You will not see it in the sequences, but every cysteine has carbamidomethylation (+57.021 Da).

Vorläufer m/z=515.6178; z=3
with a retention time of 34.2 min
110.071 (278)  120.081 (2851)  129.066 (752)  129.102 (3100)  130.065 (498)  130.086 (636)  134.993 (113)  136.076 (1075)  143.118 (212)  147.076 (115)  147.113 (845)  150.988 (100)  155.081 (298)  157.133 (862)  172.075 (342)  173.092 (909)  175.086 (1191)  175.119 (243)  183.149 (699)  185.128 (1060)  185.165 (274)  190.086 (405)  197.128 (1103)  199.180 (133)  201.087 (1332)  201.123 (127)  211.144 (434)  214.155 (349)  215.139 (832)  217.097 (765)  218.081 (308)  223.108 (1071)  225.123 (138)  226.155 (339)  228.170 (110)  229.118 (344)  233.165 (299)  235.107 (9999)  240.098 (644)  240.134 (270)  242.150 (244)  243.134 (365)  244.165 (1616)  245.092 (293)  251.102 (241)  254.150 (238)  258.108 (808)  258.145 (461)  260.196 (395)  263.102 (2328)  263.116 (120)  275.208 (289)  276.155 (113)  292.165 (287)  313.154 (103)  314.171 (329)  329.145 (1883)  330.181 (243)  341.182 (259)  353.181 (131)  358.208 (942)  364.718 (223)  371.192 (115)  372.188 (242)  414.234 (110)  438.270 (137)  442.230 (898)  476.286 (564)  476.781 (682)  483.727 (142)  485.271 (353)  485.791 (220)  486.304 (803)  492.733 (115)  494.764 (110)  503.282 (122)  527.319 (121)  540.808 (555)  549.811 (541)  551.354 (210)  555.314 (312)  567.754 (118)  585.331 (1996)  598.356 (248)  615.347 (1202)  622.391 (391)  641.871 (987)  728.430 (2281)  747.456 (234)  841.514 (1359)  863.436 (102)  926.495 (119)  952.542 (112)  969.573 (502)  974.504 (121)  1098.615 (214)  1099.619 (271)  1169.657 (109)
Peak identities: imm. F (120.081), y1-H2O+ (129.102), y1-NH3+ (130.086), y1+ (147.113), int(IA-CO) (157.133), int(AE-CO) (173.092), int(IA) (185.128), int(AE) (201.087), int(QI-CO) (214.155), int(LE-CO) (215.139), int(LE-H2O) (225.123), y2-H2O+ (226.155), a2+ (235.107), int(EQ-H2O) (240.098), int(EK-H2O) (240.134), int(QI) (242.150), int(LE) (243.134), y2+ (244.165), b2-H2O+ (245.092), int(EQ) (258.108), int(EK) (258.145), b2+ (263.102), int(IAE) (314.171), int(AEQ) (329.145), y3-NH3+ (341.182), int(EQI-H2O) (353.181), y3+ (358.208), y6++ (364.718), int(EQI) (371.192), int(EKN) (372.188), int(IAEQ) (442.230), y8-H2O++ (476.286), y8-NH3++ (476.781), int(LEKN) (485.271), y4+ (486.304), y9-H2O++ (540.808), y9++ (549.811), y10++ (585.331), y5+ (615.347), y11++ (641.871), y6+ (728.430), y7+ (841.514), y8-NH3+ (952.542), y8+ (969.573), y9+ (1098.615), y9+ M+1 (1099.619), y10+ (1169.657)
Top candidate: DFIAEQILEKNPK, 99%
Mods: none | Molecular formula: C70H113N17O22 | Calculated mass: 1543.8246 Da | Precursor mass error: +4.5 ppm | Matched intensity: 75% | Order taken from the database: D1-F2

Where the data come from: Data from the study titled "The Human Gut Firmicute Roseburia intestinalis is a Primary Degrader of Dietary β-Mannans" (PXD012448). The sample was sourced from Roseburia intestinalis L1-82. Conditions of this sample: strain: L1-82; genome: PRJNA30005; medium: YCFA with 0.5% acetylated galactoglucomannan; time: mid-exponential phase. Proteins were proteolysed with trypsin. Which instrument and fragmentation? Q Exactive and HCD.